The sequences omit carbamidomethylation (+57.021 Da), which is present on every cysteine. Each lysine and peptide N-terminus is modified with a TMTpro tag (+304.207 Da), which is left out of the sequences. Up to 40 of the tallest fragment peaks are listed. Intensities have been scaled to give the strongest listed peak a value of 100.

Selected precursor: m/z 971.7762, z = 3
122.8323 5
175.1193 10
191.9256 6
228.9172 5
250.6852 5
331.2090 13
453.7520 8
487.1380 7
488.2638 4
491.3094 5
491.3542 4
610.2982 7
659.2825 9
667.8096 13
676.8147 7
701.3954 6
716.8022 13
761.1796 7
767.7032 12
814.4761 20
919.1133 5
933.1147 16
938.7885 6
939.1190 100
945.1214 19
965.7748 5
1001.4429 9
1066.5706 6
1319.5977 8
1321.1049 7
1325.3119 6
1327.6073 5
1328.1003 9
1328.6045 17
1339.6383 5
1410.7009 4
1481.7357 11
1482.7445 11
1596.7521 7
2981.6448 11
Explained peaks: {"175.1193": "y1 +R", "331.2090": "y3 +GV", "701.3954": "y6 +QIE", "814.4761": "y7 +I", "1066.5706": "y9 +HD", "1410.7009": "y13", "1481.7357": "y14 +A", "1596.7521": "y15 +D", "453.7520": "b6^2", "659.2825": "b9^2 +S[+79.9663]ED", "716.8022": "b10^2 +D", "488.2638": "b7-H3PO4^2", "610.2982": "b9-H3PO4^2", "667.8096": "b10-H3PO4^2", "1001.4429": "b17-H3PO4^2", "1321.1049": "b23-H3PO4^2", "939.1190": "p-H3PO4^3", "965.7748": "p-H2O^3", "1482.7445": "y14 M+1"}
Proposed peptide: TGESARS[+79.9663]EDDAASGEHDIQIEGVR
Confidence: likely
Could also be: T[+79.9663]GESARSEDDAASGEHDIQIEGVR, unlikely
The site of the modification is ambiguous.
Species: Mus musculus | Neutral mass: 2912.307 Da

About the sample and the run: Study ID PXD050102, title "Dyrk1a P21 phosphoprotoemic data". The sample was obtained from Mus musculus. Sample conditions: material: whole brain; time: postnatal day 21; extract: phosphopeptide immunoaffinity enrichment. Digested with trypsin. Instrument = Orbitrap Fusion; fragmentation = HCD.